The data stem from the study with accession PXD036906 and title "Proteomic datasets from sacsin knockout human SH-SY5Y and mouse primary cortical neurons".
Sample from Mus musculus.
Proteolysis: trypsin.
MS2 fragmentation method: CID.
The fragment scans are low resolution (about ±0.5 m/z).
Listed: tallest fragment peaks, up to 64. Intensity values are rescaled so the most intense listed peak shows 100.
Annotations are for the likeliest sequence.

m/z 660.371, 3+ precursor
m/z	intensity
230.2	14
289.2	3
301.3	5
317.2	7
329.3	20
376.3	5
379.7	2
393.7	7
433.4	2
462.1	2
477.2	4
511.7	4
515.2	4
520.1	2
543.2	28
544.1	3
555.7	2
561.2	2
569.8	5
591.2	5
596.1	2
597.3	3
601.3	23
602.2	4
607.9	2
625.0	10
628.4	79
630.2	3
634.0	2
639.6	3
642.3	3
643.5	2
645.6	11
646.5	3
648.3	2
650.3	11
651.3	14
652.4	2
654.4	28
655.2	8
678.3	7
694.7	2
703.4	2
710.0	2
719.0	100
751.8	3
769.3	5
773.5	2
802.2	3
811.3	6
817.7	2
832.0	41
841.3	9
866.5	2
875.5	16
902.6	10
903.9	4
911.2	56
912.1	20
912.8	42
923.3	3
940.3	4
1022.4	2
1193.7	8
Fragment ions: y_11 2+ at 719.0; y_13 2+ at 832.0; precursor-H2O 3+ at 654.4; b_3 at 543.2; b_10 2+ at 651.3; y_5 at 841.3; y_9 at 1193.7; b_1 at 317.2; y_4 at 678.3; b_5 2+ at 393.7; b_5-NH3 at 769.3; y_1 at 376.3; y_3 at 591.2; b_9 2+ at 569.8; y_2 at 477.2; a_3 at 515.2; b_3 isotope at 544.1; y_9 2+ at 597.3; b_4 at 630.2; b_12 2+ at 751.8; a_1 at 289.2
Best match: [TMT6plex]-SPESRPGVVYSNTK[TMT6plex]
Conf.: 99%
Modified residues: a TMT 6/10/11-plex tag on the N-terminus and a TMT 6/10/11-plex tag on K14; Calculated mass: 1978.0889 Da; Explained intensity: 42%; Cleavages seen: 9 of 13; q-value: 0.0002; Protein: Probable helicase with zinc finger domain (Helz, Q6DFV5); Position in protein: 1317-1330; Species: Mus musculus; Observed mass: 1978.091 Da; Residues the ladder does not order: P2-E3, P6-V9